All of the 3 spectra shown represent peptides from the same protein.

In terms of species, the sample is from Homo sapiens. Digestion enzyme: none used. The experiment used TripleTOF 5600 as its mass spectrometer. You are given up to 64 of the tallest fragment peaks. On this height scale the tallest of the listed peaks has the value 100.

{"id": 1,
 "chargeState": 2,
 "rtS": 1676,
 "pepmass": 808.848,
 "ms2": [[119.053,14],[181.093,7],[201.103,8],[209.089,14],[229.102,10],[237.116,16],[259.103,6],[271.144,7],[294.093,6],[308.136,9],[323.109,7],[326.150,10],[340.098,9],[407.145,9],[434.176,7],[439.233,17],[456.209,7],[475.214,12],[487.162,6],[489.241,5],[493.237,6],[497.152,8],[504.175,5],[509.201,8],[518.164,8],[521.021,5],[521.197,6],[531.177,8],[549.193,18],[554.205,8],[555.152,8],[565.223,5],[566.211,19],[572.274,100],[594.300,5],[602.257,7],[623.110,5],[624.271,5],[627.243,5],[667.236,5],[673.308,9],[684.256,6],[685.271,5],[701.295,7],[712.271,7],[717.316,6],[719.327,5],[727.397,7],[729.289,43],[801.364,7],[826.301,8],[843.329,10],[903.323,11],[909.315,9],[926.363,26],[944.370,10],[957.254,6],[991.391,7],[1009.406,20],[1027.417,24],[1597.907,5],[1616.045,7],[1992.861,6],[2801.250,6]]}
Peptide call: [-17.0265]-QPENNYNTTPPMLD (99%)
Peak annotations: 209.089 [b2] | 326.150 [int. PPM] | 439.233 [int. PPML] | 475.214 [y4] | 521.197 [int. ENNY] | 549.193 [b5-NH3] | 566.211 [b5] | 572.274 [y5] | 712.271 [b6-NH3] | 729.289 [b6] | 826.301 [b7-NH3] | 843.329 [b7] | 926.363 [b8-H2O] | 944.370 [b8] | 1027.417 [b9-H2O]

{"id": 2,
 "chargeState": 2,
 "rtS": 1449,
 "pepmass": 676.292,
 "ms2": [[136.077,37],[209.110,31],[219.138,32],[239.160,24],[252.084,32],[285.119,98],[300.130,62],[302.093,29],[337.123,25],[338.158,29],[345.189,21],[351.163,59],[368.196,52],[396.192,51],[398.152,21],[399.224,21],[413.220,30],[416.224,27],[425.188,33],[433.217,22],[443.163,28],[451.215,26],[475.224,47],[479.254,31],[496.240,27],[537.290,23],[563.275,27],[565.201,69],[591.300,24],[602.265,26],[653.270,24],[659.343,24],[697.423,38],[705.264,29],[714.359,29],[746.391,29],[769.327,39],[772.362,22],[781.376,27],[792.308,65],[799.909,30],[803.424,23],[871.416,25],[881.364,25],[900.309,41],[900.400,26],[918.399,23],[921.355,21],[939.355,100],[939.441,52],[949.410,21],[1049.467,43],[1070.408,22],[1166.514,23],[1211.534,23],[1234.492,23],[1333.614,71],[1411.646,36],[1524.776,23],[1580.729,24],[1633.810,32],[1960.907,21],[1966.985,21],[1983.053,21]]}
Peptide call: QGNIFSCSVMHE (99%)
Peak annotations: 285.119 [y2] | 300.130 [b3] | 396.192 [b4-NH3] | 398.152 [y3-H2O] | 413.220 [b4] | 602.265 [y5] | 705.264 [y6] | 792.308 [y7] | 918.399 [b9-H2O] | 921.355 [y8-H2O] | 939.355 [y8] | 1049.467 [b10-H2O] | 1166.514 [y10]

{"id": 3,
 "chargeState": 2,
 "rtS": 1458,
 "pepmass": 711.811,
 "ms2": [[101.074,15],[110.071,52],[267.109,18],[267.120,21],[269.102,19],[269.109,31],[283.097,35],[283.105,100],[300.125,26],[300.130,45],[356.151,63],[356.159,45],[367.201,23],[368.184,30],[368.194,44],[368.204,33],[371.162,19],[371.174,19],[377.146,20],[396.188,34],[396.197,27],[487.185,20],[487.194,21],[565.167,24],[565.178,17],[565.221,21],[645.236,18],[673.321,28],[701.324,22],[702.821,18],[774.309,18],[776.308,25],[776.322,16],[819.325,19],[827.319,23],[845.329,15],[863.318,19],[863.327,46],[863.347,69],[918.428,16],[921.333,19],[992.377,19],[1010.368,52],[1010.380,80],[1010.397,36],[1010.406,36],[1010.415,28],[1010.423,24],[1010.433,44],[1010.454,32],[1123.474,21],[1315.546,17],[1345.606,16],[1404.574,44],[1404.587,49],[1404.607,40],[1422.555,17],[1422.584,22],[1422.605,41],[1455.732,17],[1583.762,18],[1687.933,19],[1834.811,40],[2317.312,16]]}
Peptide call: QGNIFSCSVMHEA (99%)
Peak annotations: 110.071 [Imm-H] | 283.105 [b3-NH3] | 300.130 [b3] | 356.159 [y3] | 377.146 [int. SCSV] | 396.188 [b4-NH3] | 487.194 [y4] | 776.308 [y7] | 845.329 [y8-H2O] | 863.347 [y8] | 918.428 [b9-H2O] | 992.377 [y9-H2O] | 1010.406 [y9] | 1123.474 [y10] | 1315.546 [b12-H2O] | 1422.605 [prec]

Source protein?
Immunoglobulin heavy constant gamma 3 (IGHG3, P01860).

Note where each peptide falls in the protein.
QPENNYNTTPPMLD (316-329), QGNIFSCSVMHE (349-360), QGNIFSCSVMHEA (349-361).

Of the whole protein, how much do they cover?
Residue count: 27 covered of 446 total (6%).